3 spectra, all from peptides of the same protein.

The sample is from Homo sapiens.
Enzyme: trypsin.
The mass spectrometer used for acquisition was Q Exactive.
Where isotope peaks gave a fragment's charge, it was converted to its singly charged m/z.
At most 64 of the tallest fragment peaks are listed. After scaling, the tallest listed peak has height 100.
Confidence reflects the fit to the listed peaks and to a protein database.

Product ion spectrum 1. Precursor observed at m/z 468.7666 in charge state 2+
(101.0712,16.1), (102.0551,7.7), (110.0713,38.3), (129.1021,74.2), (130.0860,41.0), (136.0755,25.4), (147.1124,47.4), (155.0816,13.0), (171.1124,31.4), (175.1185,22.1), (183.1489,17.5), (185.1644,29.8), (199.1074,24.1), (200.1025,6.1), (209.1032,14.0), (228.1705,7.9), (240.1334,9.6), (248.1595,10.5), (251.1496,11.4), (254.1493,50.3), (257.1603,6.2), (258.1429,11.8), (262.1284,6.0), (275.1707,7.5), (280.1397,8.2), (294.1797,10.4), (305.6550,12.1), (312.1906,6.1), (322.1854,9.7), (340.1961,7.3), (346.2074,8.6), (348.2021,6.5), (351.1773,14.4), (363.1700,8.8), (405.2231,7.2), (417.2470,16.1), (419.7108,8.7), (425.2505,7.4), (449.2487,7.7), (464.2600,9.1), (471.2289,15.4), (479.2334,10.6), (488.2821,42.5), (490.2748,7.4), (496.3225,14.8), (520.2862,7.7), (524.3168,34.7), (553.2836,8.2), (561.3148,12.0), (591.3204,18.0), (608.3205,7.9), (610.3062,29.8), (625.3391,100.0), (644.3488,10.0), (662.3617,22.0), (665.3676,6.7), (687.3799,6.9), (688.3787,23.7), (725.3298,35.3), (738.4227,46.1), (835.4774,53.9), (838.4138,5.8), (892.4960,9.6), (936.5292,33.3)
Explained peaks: y1 +K (147.1124), y2 +Q (275.1707), y3 +A (346.2074), y4 +A (417.2470), y5 +A (488.2821), y6 +H (625.3391), y7 +L (738.4227), y8 +P (835.4774), b2 +TP (199.1074), b3 +L (312.1906), b4 +H (449.2487), b5 +A (520.2862), b6 +A (591.3204), b7 +A (662.3617), y1-H2O (129.1021), y1-NH3 (130.0860), y2-H2O (257.1603), y2-NH3 (258.1429), b3-H2O (294.1797), b7-H2O (644.3488), a2 (171.1124), p (936.5292), internal-AQ (200.1025), internal-HA (209.1032), internal-LH (251.1496), internal-HAA (280.1397), internal-LHA (322.1854), internal-PLH (348.2021), internal-HAAA (351.1773), internal-PLHAA (490.2748), internal-PLHAAA (561.3148), imm Q (101.0712), imm H (110.0713)
Sequence: TPLHAAAQK
Confidence in the match: 0.99

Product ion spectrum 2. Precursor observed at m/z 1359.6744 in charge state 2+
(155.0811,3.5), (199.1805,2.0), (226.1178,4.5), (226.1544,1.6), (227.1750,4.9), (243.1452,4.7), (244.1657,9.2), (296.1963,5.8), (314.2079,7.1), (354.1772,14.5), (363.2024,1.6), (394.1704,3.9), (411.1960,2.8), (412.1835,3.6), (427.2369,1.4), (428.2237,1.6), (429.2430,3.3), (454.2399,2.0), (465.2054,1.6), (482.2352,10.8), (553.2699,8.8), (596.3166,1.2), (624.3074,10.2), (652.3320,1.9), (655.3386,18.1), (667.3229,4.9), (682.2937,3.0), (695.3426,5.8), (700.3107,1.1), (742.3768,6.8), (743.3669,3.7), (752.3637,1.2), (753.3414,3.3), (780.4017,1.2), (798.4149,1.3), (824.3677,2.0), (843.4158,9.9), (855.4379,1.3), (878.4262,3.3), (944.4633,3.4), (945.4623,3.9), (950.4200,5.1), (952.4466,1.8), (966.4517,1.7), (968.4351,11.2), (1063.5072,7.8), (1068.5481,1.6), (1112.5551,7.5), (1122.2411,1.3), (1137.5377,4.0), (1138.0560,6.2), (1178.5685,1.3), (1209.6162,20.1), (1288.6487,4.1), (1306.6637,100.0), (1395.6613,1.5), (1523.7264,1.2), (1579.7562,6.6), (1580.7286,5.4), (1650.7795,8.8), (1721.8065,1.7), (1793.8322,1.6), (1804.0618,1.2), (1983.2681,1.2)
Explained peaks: y2 +PK (244.1657), y4 +GQ (429.2430), y6 +PE (655.3386), y7 +S (742.3768), y8 +T (843.4158), y9 +T (944.4633), y11 +PA (1112.5551), y12 +P (1209.6162), y13 +P (1306.6637), y16 +GSE (1579.7562), y17 +A (1650.7795), y18 +A (1721.8065), y25^2+ (1137.5377), b2 +LL (227.1750), b3 +S (314.2079), b8 (798.4149), b9 +G (855.4379), b12 +AAA (1068.5481), y2-H2O (226.1544), y13-H2O (1288.6487), y21-NH3^2+ (952.4466), b3-H2O (296.1963), b4-H2O (427.2369), b8-H2O (780.4017), b16-NH3 (1395.6613), a2 (199.1805), internal-PG (155.0811), internal-QP (226.1178), internal-PGAQ (354.1772), internal-PPPA (363.2024), internal-PGAQG (411.1960), internal-PEGQ (412.1835), internal-PGAQGA (482.2352), y9 iso1 (945.4623)
Sequence: LLSMPGAQGAAAAGSEPPPATTSPEGQPK
Confidence in the match: 0.99

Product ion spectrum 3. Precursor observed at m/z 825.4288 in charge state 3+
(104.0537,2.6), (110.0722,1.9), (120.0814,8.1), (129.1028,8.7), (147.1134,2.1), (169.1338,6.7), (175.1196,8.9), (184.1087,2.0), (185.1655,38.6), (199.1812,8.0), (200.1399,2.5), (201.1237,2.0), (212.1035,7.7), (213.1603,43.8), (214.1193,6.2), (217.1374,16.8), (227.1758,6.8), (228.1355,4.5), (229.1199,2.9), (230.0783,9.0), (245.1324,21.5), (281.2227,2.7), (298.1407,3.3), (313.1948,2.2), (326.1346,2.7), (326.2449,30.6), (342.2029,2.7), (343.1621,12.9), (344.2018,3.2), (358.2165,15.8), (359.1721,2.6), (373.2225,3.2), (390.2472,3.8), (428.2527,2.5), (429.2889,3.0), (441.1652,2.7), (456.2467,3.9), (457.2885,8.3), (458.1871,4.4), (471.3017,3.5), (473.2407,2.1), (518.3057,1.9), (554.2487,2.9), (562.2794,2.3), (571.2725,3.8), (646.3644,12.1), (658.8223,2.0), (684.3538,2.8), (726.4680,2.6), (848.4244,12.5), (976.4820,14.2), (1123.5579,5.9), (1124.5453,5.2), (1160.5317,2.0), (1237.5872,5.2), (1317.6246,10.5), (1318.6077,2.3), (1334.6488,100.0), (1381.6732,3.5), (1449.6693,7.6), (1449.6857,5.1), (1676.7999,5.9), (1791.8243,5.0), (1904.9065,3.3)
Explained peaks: y1 +R (175.1196), y3 +SK (390.2472), y4 +Q (518.3057), y5 +Q (646.3644), y7 +SD (848.4244), y8 +Q (976.4820), y9 +F (1123.5579), y9^2+ (562.2794), y10 +N (1237.5872), y11 +P (1334.6488), y12 +D (1449.6693), y14 +NL (1676.7999), y15 +D (1791.8243), y16 +L (1904.9065), b2 +VI (213.1603), b3 +L (326.2449), b4 +M (457.2885), y3-NH3 (373.2225), y11-NH3 (1317.6246), y11-H2O^2+ (658.8223), a2 (185.1655), a4 (429.2889), internal-PN-CO (184.1087), internal-IL-CO (199.1812), internal-NL-CO (200.1399), internal-LD-CO (201.1237), internal-PN (212.1035), internal-LM-CO (217.1374), internal-IL (227.1758), internal-NL (228.1355), internal-LD (229.1199), internal-DN (230.0783), internal-LM (245.1324), internal-LLD (342.2029), internal-LDN (343.1621), internal-ILM (358.2165), internal-PNF (359.1721), internal-LLDN (456.2467), internal-DNLD (458.1871), internal-ILML (471.3017), internal-MLLD (473.2407), imm M (104.0537), imm F (120.0814)
Sequence: VILMLLDNLDPNFQSDQQSKR
Confidence in the match: 0.99

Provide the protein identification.
Histone-lysine N-methyltransferase EHMT2 (EHMT2, Q96KQ7).

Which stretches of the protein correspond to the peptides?
LLSMPGAQGAAAAGSEPPPATTSPEGQPK (151-179), VILMLLDNLDPNFQSDQQSKR (666-686), TPLHAAAQK (687-695).

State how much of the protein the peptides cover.
The sequence coverage is 59 of 1210 residues, equal to 5%.